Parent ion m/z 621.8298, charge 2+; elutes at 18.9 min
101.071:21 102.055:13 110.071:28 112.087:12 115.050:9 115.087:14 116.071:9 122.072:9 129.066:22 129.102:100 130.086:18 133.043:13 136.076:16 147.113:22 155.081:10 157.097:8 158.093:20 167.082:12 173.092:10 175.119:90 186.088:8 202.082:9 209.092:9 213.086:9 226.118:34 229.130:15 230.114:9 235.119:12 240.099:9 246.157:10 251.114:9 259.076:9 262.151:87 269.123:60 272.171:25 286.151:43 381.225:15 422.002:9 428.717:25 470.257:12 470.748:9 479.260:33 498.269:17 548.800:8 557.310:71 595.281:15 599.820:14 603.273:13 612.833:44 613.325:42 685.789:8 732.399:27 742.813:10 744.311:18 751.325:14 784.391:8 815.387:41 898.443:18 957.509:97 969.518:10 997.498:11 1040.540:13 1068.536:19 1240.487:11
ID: ERPQTNATVAR (secure)
Molecular formula: C50H87N19O18
Explained intensity: 47%
Bond coverage: 6 of 10
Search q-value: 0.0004
Source protein: R3H and coiled-coil domain-containing protein 1 (R3HCC1, Q9Y3T6)
Position in protein: 405-415
Organism: Homo sapiens
Peak annotations: imm Q at 101.07 | a1 at 102.06 | imm R-NH3 at 112.09 | int. AT-H2O at 155.08 | y1-NH3 at 158.09 | int. AT at 173.09 | y1 at 175.12 | int. NA at 186.09 | int. PQ at 226.12 | y2-NH3 at 229.13 | int. QT at 230.11 | y2 at 246.16 | b2-NH3 at 269.12 | b2 at 286.15 | y9-H2O++ at 470.26 | y9-NH3++ at 470.75 | y9++ at 479.26 | y10-NH3++ at 548.80 | y10++ at 557.31 | b5-NH3 at 595.28 | y7 at 732.40 | b8 at 898.44 | y9 at 957.51 | b9 at 997.50 | b10 at 1068.54

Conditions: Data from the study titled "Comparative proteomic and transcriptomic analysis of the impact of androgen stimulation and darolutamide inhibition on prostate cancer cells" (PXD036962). The origin of the sample is Homo sapiens. The protease here was trypsin. For these measurements the instrument was Q Exactive Plus and fragmentation was done by HCD.